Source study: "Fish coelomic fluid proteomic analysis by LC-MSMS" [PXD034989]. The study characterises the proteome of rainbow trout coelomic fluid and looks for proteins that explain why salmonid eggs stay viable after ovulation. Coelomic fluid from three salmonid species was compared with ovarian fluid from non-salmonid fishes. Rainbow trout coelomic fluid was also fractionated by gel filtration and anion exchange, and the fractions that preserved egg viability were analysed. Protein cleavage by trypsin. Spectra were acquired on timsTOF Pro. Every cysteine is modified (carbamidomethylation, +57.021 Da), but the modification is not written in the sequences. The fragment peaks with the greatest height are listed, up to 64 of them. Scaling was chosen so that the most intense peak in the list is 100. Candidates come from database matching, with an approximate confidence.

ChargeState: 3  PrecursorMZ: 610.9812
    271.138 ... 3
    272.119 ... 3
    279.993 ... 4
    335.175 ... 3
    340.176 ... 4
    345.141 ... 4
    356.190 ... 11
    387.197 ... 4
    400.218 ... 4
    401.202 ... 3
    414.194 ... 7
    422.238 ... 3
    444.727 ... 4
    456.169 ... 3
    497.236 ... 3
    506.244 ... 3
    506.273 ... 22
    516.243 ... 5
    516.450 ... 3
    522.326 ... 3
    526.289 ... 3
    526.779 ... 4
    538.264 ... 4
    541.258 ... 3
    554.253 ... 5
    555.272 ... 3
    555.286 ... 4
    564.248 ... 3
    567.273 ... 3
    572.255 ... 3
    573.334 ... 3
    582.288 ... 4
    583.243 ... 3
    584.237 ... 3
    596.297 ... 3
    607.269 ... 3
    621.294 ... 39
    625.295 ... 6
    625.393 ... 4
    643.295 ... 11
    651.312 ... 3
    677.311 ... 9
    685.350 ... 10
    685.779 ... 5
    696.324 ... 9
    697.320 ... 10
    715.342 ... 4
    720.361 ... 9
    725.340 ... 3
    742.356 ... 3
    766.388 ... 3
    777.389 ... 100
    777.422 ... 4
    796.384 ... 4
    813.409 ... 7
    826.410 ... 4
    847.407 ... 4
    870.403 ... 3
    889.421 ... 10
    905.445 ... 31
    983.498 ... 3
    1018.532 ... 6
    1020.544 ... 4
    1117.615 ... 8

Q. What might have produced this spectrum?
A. GATDINAAVLQGVDMISR
How sure: firm

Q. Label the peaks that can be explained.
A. {"345.141": "b(4)", "356.190": "int(NAAV)", "401.202": "int(ATDI)", "414.194": "int(DINA)", "506.273": "y(4)", "554.253": "b(6)-H2O", "621.294": "y(5)", "625.295": "b(7)-H2O", "643.295": "b(7)", "696.324": "b(8)-H2O", "697.320": "b(8)-NH3", "720.361": "y(6)", "777.389": "y(7)", "796.384": "b(9)-NH3", "813.409": "b(9)", "905.445": "y(8)", "1018.532": "y(9)", "1117.615": "y(10)"}

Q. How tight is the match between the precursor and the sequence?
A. Against the calculated m/z of 610.9841, the error is -4.8 ppm.